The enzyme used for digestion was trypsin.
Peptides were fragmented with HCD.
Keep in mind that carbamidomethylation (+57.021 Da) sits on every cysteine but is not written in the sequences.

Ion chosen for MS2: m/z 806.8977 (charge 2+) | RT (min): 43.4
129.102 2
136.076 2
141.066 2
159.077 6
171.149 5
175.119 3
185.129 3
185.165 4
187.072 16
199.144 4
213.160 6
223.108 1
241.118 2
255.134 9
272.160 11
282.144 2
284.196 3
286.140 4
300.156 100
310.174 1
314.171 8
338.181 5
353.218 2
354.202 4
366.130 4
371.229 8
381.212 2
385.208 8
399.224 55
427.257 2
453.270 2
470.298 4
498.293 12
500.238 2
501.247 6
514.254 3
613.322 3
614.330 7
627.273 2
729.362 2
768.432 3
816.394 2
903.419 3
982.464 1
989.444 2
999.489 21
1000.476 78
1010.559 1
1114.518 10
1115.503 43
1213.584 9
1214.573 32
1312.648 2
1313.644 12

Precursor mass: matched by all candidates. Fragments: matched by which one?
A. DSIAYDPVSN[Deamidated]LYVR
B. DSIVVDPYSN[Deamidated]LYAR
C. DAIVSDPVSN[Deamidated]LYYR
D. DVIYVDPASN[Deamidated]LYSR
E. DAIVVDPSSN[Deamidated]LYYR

Answer: E

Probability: 0.99
Fragment assignments: 300.156 = b3, 1000.476 = y8, 399.224 = b4, 1115.503 = y9, 1214.573 = y10, 187.072 = b2, 1313.644 = y11, 498.293 = b5, 272.160 = a3, 314.171 = internal VVD, 371.229 = a4, 614.330 = y4, 159.077 = a2, 501.247 = y3, 213.160 = internal IV, 338.181 = y2, 171.149 = internal VV-CO, 470.298 = a5, 185.165 = internal IV-CO, 199.144 = internal VV, 613.322 = b6, 175.119 = y1, 284.196 = internal AIV, 903.419 = y7, 185.129 = internal AI, 427.257 = internal IVVD, 816.394 = y6, 136.076 = imm(Y), 381.212 = b4-H2O, 500.238 = internal PSSN[Deamidated]L, 729.362 = y5, 282.144 = b3-H2O, 982.464 = y8-H2O